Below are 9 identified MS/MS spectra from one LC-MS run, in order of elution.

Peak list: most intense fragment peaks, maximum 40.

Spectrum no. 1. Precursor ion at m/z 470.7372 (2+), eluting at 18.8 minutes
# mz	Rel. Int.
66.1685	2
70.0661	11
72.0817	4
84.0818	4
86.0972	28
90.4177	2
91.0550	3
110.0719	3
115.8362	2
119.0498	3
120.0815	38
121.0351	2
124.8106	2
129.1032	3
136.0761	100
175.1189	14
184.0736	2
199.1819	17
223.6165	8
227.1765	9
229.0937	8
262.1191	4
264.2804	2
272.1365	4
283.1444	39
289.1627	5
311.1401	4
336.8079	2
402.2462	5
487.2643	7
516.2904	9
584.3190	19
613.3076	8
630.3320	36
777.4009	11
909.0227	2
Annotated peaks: 175.12 is y1 +R, 289.16 is y2 +N, 402.25 is y3 +I, 516.29 is y4 +N, 630.33 is y5 +N, 777.40 is y6 +F, 311.14 is b2 +YF, 272.14 is y2-NH3, 613.31 is y5-NH3, 283.14 is a2, 229.09 is internal NN, 262.12 is internal FN, 86.10 is immonium L/I, 120.08 is immonium F, 136.08 is immonium Y
Peptide matches:
1. YFNNINR (prob. 99%)
Modified residues: none | Formula: C42H61N13O12 | Share of listed intensity explained: 74% | Protein's organism: Sordaria macrospora

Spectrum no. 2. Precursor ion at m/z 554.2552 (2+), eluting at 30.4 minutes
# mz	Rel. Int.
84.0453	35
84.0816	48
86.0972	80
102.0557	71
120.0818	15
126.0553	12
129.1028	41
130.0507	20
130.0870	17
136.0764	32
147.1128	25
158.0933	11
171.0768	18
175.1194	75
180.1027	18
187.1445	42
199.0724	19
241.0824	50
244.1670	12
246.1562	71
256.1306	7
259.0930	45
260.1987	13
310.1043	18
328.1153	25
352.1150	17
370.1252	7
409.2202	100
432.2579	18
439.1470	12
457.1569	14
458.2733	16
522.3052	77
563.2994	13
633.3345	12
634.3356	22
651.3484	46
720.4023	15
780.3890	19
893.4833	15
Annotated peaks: 175.12 is y1 +R, 246.16 is y2 +A, 409.22 is y3 +Y, 522.31 is y4 +L, 651.35 is y5 +E, 780.39 is y6 +E, 199.07 is b2 +(-17.03)-QS, 328.12 is b3 +E, 457.16 is b4 +E, 158.09 is y1-NH3, 633.33 is y5-H2O, 310.10 is b3-H2O, 439.15 is b4-H2O, 84.05 is a1, 171.08 is a2, 241.08 is internal EE-H2O, 259.09 is internal EE, 86.10 is immonium L/I, 102.06 is immonium E, 136.08 is immonium Y
Peptide matches:
1. (-17.03)-QSEEELYAR (prob. 99%)
Modified residues: cyclisation to pyroglutamate on the N-terminus | Formula: C47H70N12O19 | Share of listed intensity explained: 68% | Protein's organism: Sordaria macrospora

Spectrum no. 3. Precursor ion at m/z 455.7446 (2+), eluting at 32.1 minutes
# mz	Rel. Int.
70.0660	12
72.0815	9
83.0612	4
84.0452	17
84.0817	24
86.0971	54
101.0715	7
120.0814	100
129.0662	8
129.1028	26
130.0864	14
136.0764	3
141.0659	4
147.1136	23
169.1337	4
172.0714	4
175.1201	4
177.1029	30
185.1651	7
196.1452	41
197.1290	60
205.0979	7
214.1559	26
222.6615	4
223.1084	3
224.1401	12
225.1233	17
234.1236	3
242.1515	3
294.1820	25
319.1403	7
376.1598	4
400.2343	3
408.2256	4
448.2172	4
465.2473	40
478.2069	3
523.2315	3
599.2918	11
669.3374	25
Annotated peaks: 147.11 is y1 +K, 294.18 is y2 +F, 408.23 is y3 +N, 465.25 is y4 +G, 669.34 is y6 +GF, 242.15 is b2 +QL, 129.10 is y1-H2O, 130.09 is y1-NH3, 448.22 is y4-NH3, 224.14 is b2-H2O, 225.12 is b2-NH3, 599.29 is b6-H2O, 101.07 is a1, 214.16 is a2, 172.07 is internal GN, 177.10 is internal GF-CO, 205.10 is internal GF, 319.14 is internal FGN, 376.16 is internal GFGN, 84.05 is immonium Q-NH3, 84.08 is immonium K-NH3, 86.10 is immonium L/I, 120.08 is immonium F
Peptide matches:
1. QLGFGNFK (prob. 99%)
Modified residues: none | Formula: C43H63N11O11 | Share of listed intensity explained: 74% | Protein's organism: Sordaria macrospora

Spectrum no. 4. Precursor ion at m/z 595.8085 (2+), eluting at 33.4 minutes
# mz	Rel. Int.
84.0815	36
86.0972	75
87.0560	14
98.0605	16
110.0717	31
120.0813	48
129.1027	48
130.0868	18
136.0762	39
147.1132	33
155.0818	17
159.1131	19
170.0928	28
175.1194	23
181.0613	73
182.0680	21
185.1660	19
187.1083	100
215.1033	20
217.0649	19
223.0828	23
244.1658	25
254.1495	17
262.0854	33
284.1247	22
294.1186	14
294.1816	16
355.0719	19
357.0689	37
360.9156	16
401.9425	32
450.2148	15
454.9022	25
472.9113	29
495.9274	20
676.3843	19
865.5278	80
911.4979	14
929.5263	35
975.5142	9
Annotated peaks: 175.12 is y1 +R, 450.21 is y4 +AM(+15.99)G, 676.38 is y6 +LI, 929.53 is y9 +PGV, 262.09 is b2 +NM(+15.99), 865.53 is y9-CH4SO, 87.06 is a1, 86.10 is immonium L/I
Peptide matches:
1. NM(+15.99)PGVLIAM(+15.99)GR (prob. 90%)
Modified residues: oxidation on M2 and oxidation on M9 | Formula: C49H87N15O15S2 | Share of listed intensity explained: 25%

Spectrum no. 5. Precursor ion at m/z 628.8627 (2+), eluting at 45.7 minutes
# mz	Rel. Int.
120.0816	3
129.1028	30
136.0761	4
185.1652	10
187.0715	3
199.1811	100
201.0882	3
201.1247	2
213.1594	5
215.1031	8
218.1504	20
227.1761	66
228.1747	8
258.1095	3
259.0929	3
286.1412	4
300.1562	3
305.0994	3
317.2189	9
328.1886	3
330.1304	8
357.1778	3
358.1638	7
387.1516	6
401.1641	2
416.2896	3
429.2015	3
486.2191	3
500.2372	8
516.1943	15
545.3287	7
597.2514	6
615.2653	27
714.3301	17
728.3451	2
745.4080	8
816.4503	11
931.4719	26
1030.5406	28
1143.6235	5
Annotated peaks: 218.15 is y2 +KA, 317.22 is y3 +V, 416.29 is y4 +V, 545.33 is y5 +E, 745.41 is y7 +AE, 816.45 is y8 +A, 931.47 is y9 +D, 1030.54 is y10 +V, 1143.62 is y11 +L, 227.18 is b2 +IL, 201.12 is y2-NH3, 199.18 is a2, 185.17 is internal LV-CO, 187.07 is internal DA, 201.09 is internal AE, 213.16 is internal LV, 215.10 is internal VD, 258.11 is internal DAA, 259.09 is internal EE, 286.14 is internal VDA, 328.19 is internal LVD, 330.13 is internal AEE, 357.18 is internal VDAA, 358.16 is internal EEV, 387.15 is internal DAAE, 401.16 is internal AAEE, 429.20 is internal AEEV
Peptide matches:
1. ILVDAAEEVVKA (prob. 99%)
Modified residues: none | Formula: C56H97N13O19 | Share of listed intensity explained: 74% | Protein's organism: Sordaria macrospora

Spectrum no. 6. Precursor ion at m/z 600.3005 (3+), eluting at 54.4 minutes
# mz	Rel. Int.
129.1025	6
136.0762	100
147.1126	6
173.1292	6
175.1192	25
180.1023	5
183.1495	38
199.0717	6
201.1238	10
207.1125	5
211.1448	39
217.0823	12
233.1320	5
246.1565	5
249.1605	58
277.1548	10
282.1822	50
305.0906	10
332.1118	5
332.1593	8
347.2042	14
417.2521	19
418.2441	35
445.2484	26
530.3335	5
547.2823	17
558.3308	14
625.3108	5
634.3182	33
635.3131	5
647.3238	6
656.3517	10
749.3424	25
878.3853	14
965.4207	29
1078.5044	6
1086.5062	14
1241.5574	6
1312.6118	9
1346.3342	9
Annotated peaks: 175.12 is y1 +R, 246.16 is y2 +A, 347.20 is y3 +T, 418.24 is y4 +A, 547.28 is y5 +E, 634.32 is y6 +S, 749.34 is y7 +D, 878.39 is y8 +E, 965.42 is y9 +S, 1078.50 is y10 +L, 1241.56 is y11 +Y, 1312.61 is y12 +A, 277.15 is b2 +YI, 558.33 is b5 +PLA, 249.16 is a2, 530.33 is a5, 173.13 is internal LS-CO, 183.15 is internal IP-CO, 199.07 is internal SE-H2O, 201.12 is internal LS, 211.14 is internal IP, 217.08 is internal SE, 282.18 is internal PLA, 332.11 is internal SED, 445.25 is internal PLAY, 136.08 is immonium Y
Peptide matches:
1. YIPLAYLSEDSEATAR (prob. 99%)
Modified residues: none | Formula: C80H123N19O28 | Share of listed intensity explained: 84% | Protein's organism: Sordaria macrospora

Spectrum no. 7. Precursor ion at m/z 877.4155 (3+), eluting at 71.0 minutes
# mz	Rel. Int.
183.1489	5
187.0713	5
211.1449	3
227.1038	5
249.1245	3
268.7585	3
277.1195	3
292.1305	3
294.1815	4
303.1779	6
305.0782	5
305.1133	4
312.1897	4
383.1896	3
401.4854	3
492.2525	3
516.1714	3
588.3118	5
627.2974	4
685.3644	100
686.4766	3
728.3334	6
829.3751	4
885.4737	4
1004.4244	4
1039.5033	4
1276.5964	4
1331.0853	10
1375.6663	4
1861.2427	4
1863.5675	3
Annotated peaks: 303.18 is y3 +AGR, 588.31 is y6 +GVE, 685.36 is y7 +P, 885.47 is y9 +SI, 1276.60 is y12 +FED, 1375.67 is y13 +V, 187.07 is b2 +GE, 627.30 is b6, 492.25 is y10-NH3^2, 183.15 is internal PI-CO, 211.14 is internal PI, 227.10 is internal EP, 249.12 is internal FE-CO, 277.12 is internal FE, 294.18 is internal PIT-H2O, 312.19 is internal PIT, 383.19 is internal PGVE, 516.17 is internal PEEC(+57.02)
Peptide matches:
1. GEEPITPEEC(+57.02)LVFEDSIPGVEAGR (prob. 90%)
Modified residues: carbamidomethylation on C10 | Formula: C113H176N28O42S | Share of listed intensity explained: 75% | Protein's organism: Sordaria macrospora

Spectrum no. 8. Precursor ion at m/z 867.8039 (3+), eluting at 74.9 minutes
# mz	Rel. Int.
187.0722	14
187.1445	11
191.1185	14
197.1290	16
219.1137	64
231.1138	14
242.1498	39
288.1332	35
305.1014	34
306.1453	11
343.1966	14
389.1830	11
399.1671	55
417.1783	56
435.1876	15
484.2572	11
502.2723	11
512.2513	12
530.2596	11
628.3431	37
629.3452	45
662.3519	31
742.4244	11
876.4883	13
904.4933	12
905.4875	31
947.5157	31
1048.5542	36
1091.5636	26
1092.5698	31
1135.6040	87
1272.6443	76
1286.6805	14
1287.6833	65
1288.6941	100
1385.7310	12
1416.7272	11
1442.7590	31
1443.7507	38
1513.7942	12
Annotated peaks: 662.35 is y6, 876.49 is y8 +TI, 947.52 is y9 +A, 1048.55 is y10 +T, 1135.60 is y11 +S, 1272.64 is y12 +H, 1385.73 is y13 +L, 1442.76 is y14 +G, 1513.79 is y15 +A, 187.07 is b2 +EG, 435.19 is b4 +FT, 417.18 is b4-H2O, 530.26 is b5-H2O, 905.49 is b18-NH3^2, 306.15 is a3, 242.15 is internal LAG, 343.20 is internal TLQ, 1443.75 is y14 iso1
Peptide matches:
1. EGFTLQLVSLAGLHSTATISSELAR (prob. 90%)
Modified residues: none | Formula: C114H189N31O38 | Share of listed intensity explained: 47% | Protein's organism: Sordaria macrospora

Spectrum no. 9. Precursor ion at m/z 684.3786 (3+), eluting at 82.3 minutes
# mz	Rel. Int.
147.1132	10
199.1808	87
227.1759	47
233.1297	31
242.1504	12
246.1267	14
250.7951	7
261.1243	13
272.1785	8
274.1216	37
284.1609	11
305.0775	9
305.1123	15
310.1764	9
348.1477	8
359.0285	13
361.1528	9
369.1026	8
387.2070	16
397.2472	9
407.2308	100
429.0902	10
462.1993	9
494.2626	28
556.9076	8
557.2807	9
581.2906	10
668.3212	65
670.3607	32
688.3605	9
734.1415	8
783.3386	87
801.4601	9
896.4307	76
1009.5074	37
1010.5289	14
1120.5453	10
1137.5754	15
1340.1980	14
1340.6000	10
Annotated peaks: 147.11 is y1 +K, 310.18 is y2 +Y, 407.23 is y3 +P, 494.26 is y4 +S, 581.29 is y5 +S, 668.32 is y6 +S, 783.34 is y7 +D, 896.43 is y8 +L, 1009.51 is y9 +L, 1137.58 is y10 +Q, 227.18 is b2 +LL, 688.36 is b6, 801.46 is b7 +I, 1120.55 is y10-NH3, 397.25 is b4-H2O, 670.36 is b6-H2O, 199.18 is a2, 233.13 is internal PY-CO, 242.15 is internal LQ, 246.13 is internal IC(+57.02)-CO, 261.12 is internal PY, 274.12 is internal IC(+57.02), 361.15 is internal SIC(+57.02), 387.21 is internal IC(+57.02)I, 462.20 is internal TSIC(+57.02)
Peptide matches:
1. LLTSIC(+57.02)ILQLLDSSSPYK (prob. 99%)
Modified residues: carbamidomethylation on C6 | Formula: C92H155N21O29S | Share of listed intensity explained: 84% | Protein's organism: Sordaria macrospora

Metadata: Sample from Sordaria macrospora. Sample details: genotype: wild type; medium: SWG medium. The peptides come from proteins digested with trypsin. Mass spectrometer: Q Exactive HF. Fragmentation method: HCD.